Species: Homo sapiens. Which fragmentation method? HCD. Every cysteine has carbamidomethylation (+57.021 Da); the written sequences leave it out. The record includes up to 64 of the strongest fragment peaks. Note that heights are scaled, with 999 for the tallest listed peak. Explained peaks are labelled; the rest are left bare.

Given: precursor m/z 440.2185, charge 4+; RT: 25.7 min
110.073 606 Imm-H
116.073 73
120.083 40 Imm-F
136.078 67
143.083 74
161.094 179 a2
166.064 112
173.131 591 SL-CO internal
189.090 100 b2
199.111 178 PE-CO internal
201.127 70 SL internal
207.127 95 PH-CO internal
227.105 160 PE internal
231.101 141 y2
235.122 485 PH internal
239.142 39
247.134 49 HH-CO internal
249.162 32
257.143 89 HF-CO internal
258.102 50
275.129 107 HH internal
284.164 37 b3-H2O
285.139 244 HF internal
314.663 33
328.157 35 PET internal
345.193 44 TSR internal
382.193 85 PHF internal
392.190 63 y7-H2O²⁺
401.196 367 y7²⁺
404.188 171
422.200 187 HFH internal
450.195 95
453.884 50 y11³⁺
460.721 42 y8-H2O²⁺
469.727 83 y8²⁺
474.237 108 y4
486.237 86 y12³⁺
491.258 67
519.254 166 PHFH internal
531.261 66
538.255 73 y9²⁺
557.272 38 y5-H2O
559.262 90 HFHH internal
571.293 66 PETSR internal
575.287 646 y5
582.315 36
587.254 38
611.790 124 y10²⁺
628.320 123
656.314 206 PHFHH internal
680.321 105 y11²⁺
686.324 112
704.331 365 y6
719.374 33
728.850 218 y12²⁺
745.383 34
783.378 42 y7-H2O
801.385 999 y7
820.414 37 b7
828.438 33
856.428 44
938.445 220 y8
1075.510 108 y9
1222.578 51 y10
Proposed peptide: TSLPHFHHPETSRPD
Certainty: secure, 99%
Mods: none | Chemical formula: C77H112N24O24 | Monoisotopic mass: 1756.8281 Da | From protein: Dematin (DMTN, Q08495) | Location: 123-137 | Organism: Homo sapiens